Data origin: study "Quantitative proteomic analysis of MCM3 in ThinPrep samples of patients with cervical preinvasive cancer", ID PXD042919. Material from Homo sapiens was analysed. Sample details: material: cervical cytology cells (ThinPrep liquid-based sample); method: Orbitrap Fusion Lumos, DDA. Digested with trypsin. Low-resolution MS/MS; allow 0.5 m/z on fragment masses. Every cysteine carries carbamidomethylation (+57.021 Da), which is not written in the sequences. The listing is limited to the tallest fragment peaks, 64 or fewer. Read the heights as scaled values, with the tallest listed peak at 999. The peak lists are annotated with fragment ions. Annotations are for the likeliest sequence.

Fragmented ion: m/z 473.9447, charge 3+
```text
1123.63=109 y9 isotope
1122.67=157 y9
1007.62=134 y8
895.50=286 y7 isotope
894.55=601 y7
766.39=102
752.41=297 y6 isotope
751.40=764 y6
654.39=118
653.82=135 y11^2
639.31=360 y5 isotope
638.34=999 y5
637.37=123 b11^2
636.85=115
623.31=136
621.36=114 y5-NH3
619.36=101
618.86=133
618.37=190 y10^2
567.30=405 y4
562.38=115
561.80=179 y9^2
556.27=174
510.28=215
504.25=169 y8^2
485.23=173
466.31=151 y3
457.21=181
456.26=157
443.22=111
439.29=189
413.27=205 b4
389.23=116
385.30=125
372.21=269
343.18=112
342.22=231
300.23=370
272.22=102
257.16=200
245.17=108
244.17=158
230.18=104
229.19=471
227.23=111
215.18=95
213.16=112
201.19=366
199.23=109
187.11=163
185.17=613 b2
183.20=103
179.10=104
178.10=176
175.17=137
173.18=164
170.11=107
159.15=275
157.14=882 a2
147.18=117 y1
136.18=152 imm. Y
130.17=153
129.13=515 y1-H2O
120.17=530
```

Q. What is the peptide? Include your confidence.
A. LALDIE[Methyl]IATYRK (prob. 90%)